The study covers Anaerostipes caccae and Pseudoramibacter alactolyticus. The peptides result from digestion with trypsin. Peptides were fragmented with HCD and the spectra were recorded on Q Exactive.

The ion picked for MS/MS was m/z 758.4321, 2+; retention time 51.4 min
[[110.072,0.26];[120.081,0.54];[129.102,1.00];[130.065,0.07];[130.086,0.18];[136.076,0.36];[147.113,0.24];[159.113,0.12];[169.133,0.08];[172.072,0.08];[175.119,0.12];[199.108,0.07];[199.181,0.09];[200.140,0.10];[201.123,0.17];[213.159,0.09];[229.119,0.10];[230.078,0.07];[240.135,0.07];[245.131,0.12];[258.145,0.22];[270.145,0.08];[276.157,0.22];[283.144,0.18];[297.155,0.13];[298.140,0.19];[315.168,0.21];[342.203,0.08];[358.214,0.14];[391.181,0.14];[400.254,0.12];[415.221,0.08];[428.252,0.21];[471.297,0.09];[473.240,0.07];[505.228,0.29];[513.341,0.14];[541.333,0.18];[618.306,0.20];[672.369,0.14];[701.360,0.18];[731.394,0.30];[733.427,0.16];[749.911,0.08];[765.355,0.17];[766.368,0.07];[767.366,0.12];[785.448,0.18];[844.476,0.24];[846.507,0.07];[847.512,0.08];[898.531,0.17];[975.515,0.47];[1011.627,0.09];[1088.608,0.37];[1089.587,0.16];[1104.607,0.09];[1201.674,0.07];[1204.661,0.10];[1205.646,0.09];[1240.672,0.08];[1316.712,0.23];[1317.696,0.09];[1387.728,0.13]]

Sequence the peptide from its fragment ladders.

The precursor has m/z 758.4321 and charge 2+, which gives a neutral mass of 1514.850 Da.

y series, reading in from the C-terminus, initial value water plus a proton (19.018):
y1 147.113: +128.095 = K
y2 276.157: +129.044 = E
y3 391.181: +115.024 = D
y4 505.228: +114.047 = N
y5 618.306: +113.078 = L/I
y6 731.394: +113.088 = L/I
y7 844.476: +113.082 = L/I
y8 975.515: +131.039 = M
y9 1088.608: +113.093 = L/I
y10 1201.674: +113.066 = L/I
y11 1316.712: +115.038 = D
Whole peptide (MH+) minus the last y ion: 199.14 = a gap that may be A + K (this step gives no order)

b series read N-terminus first; origin at a proton (1.007):
b2 200.140: +199.133 = a gap that may be A + K (this step gives no order)
b3 315.168: +115.028 = D
b4 428.252: +113.084 = L/I
b5 541.333: +113.081 = L/I
b6 672.369: +131.036 = M
b7 785.448: +113.079 = L/I
b8 898.531: +113.083 = L/I
b9 1011.627: +113.096 = L/I

Partial sequence: (199.133 Da)DLLMLLLNDEK. Mass does not tell L from I, so L stands for either.

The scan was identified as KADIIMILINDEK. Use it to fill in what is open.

The gap of 199.133 is KA, calculated 199.132.
Total: 1514.838 Da calculated, 1514.850 Da from the precursor.

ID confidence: high, 99%
Peak labels:
129.102: y1-H2O
130.086: y1-NH3
147.113: y1
200.140: b2
201.123: DI-CO internal
229.119: DI internal
230.078: ND internal
245.131: IM internal
258.145: y2-H2O
276.157: y2
297.155: b3-H2O
298.140: b3-NH3
315.168: b3
342.203: DII internal
358.214: IIM internal
391.181: y3
400.254: a4
428.252: b4
471.297: IIMI internal
473.240: DIIM internal
505.228: y4
513.341: a5
541.333: b5
618.306: y5
672.369: b6
731.394: y6
749.911: p-NH3++
785.448: b7
844.476: y7
898.531: b8
975.515: y8
1011.627: b9
1088.608: y9
1201.674: y10
1316.712: y11
1387.728: y12